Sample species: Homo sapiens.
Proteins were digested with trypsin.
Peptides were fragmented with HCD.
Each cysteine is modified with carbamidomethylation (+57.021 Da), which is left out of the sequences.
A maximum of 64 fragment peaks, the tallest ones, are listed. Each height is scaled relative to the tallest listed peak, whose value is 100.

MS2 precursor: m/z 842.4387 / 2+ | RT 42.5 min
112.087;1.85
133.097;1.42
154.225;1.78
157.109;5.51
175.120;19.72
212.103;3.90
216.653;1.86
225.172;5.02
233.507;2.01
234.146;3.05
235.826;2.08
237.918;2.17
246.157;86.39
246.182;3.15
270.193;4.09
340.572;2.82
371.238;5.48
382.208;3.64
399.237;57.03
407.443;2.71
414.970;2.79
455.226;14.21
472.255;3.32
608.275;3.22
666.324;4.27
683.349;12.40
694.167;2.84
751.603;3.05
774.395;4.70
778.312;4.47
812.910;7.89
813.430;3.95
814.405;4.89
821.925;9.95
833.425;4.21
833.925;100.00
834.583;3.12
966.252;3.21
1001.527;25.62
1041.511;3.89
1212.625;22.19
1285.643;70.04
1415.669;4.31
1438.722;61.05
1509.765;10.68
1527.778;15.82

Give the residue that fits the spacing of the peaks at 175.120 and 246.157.
The residue matching the gap of 71.037 is alanine (A), residue mass 71.037.

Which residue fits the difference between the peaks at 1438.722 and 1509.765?
With a residue mass of 71.037, alanine (A) matches the gap of 71.043.

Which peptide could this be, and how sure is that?
RLEPFMVQPNPEAR 0.99

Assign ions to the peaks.
imm(R-NH3) 112.09, y1-H2O 157.11, y1 175.12, PN internal 212.10, y2 246.16, b2 270.19, a3 371.24, b3-NH3 382.21, b3 399.24, y4-NH3 455.23, y4 472.26, y6-NH3 666.32, y6 683.35, b6 774.40, parent-NH3++ 833.93, b8 1001.53, y9 1041.51, b10 1212.63, y11 1285.64, b12 1438.72, b13 1509.77, y13 1527.78

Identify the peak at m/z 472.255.
The ion observed at m/z 472.255 is y4. It represents the last 4 residues (PEAR), charge 1+.